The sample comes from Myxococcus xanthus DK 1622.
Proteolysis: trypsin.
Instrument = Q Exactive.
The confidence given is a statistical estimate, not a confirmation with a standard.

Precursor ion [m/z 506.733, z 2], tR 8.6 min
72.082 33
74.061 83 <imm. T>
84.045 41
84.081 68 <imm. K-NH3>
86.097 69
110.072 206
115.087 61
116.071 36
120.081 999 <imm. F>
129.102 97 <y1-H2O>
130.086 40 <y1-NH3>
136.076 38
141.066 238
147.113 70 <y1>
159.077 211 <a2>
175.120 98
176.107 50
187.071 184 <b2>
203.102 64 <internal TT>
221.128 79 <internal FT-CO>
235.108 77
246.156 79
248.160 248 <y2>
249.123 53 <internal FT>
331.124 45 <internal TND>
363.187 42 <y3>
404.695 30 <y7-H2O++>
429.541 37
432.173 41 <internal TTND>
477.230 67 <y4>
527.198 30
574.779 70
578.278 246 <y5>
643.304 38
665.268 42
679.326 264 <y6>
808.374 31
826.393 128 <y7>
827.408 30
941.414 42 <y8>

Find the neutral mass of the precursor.
1011.451 Da, the result of (m/z minus 1.00728) times 2.

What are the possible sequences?
ADFTTNDTK, probability 0.99

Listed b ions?
b2.